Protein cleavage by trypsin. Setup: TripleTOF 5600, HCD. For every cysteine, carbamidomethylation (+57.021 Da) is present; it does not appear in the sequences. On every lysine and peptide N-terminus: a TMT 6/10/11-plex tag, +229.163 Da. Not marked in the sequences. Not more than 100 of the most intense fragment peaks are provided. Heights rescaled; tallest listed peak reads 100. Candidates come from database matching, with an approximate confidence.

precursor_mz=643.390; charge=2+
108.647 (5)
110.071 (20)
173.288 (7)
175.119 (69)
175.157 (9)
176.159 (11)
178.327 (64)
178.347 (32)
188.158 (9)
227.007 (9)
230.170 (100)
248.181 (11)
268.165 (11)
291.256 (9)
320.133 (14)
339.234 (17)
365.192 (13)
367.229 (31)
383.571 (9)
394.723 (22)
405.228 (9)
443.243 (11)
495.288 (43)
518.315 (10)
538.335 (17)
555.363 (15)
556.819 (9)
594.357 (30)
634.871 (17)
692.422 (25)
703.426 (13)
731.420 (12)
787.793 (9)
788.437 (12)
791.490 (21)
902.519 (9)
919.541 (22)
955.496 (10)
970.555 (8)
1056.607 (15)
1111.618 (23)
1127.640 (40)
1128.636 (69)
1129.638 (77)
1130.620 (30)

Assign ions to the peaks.
175.119 = y_1 | 555.363 = y_5 | 692.422 = y_6 | 791.490 = y_7 | 919.541 = y_8 | 367.229 = b_1 | 495.288 = b_2 | 594.357 = b_3 | 731.420 = b_4 | 788.437 = b_5 | 394.723 = b_5²⁺ | 443.243 = b_6²⁺ | 538.335 = y_5-NH3 | 902.519 = y_8-NH3 | 339.234 = a_1 | 703.426 = a_4 | 634.871 = parent-NH3²⁺ | 268.165 = int(GPL) | 365.192 = int(QVH) | 405.228 = int(HGPL) | 110.071 = imm. H | 230.170 = intact tag

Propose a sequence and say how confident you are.
HQVHGPLLR
Certainty: high

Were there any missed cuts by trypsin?
The peptide contains none.

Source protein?
Basement membrane-specific heparan sulfate proteoglycan core protein (HSPG2, P98160), residues 2871 to 2879.

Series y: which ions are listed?
y1, y5, y6, y7 and y8.

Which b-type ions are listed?
b1, b2, b3, b4, b5 and b6.